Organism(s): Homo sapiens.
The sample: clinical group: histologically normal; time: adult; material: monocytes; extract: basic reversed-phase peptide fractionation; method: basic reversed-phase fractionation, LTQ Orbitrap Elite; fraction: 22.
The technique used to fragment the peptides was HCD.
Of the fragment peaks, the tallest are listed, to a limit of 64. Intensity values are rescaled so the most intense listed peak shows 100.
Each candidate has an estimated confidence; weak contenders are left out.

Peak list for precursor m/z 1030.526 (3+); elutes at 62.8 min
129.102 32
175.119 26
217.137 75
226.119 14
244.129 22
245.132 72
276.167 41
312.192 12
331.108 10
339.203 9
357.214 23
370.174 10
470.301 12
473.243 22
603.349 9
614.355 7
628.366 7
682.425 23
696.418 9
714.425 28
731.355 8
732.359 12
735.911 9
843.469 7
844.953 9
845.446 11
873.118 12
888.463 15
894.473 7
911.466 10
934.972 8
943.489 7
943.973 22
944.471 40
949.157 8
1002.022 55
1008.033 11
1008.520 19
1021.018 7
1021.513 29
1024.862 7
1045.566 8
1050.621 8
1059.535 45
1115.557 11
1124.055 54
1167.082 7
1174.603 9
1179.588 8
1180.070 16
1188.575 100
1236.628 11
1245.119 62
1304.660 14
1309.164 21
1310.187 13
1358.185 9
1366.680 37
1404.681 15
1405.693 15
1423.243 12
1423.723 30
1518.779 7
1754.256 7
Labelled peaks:
y1: 175.119
y6: 682.425
y12(2+): 628.366
y14(2+): 735.911
y17(2+): 888.463
y19(2+): 1002.022
y20(2+): 1059.535
y21(2+): 1124.055
y22(2+): 1188.575
y23(2+): 1245.119
y24(2+): 1309.164
y25(2+): 1366.680
y26(3+): 949.157
b2: 245.132
b4: 473.243
b6: 714.425
b7: 843.469
y22-NH3(2+): 1180.070
b6-H2O: 696.418
a2: 217.137
precursor-NH3(3+): 1024.862
internal DK: 244.129
internal IDK: 357.214
internal IIDK: 470.301
Suggested sequence: MIIDKLEEDINSSMTNSTAASRPPVTLR - 0.99
Modifications: none
Share of listed intensity explained: 58%
From protein: Poly(rC)-binding protein 1 (PCBP1, Q15365)
Organism: Homo sapiens
Neutral mass: 3088.556 Da